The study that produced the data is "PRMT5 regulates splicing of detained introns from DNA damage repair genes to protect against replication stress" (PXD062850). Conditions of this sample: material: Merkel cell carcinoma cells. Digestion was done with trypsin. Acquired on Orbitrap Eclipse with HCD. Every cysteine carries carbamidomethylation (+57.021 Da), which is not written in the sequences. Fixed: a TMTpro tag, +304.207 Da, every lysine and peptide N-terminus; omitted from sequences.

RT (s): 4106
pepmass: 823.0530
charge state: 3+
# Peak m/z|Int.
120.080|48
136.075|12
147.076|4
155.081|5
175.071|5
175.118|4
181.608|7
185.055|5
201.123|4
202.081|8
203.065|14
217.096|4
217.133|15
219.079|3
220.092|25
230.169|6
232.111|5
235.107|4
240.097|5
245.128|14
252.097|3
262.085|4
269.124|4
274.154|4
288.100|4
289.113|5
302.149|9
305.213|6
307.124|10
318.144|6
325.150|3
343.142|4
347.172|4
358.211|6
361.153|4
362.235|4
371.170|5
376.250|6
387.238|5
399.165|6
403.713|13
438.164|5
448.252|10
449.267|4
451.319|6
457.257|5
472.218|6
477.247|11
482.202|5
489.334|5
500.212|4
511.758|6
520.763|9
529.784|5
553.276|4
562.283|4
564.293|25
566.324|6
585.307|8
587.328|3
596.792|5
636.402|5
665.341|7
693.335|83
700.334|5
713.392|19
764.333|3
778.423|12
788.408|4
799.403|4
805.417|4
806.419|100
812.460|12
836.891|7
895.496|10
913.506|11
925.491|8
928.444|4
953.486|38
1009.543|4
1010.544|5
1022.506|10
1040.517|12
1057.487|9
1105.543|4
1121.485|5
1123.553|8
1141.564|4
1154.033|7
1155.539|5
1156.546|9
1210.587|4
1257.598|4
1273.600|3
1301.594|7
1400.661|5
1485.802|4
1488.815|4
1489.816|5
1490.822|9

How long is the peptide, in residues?
Residues: 20.

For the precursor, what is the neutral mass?
A neutral mass of 2466.137 Da follows from (m/z − 1.00728) × 3.

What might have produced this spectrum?
GSDELFSTCVTNGPFIMSSN
Assignment confidence: 0.99

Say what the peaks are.
220.092 → y(2)
307.124 → y(3)
438.164 → y(4)
362.235 → b(1)
449.267 → b(2)
564.293 → b(3)
693.335 → b(4)
806.419 → b(5)
953.486 → b(6)
1040.517 → b(7)
1141.564 → b(8)
1301.594 → b(9)
1400.661 → b(10)
202.081 → y(2)-18
203.065 → y(2)-17
289.113 → y(3)-18
788.408 → b(5)-18
1022.506 → b(7)-18
1123.553 → b(8)-18
665.341 → a(4)
778.423 → a(5)
925.491 → a(6)
1273.600 → a(9)
147.076 → int(SS-28)
155.081 → int(GP)
175.071 → int(SS)
201.123 → int(VT)
217.096 → int(FS-18)
217.133 → int(PF-28)
219.079 → int(MS)
235.107 → int(FS)
245.128 → int(PF)
262.085 → int(TC)
269.124 → int(NGP)
302.149 → int(GPF)
343.142 → int(TCV-18)
358.211 → int(PFI)
361.153 → int(TCV)
120.080 → imm(F)
305.213 → cleaved tag

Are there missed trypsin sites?
None were missed.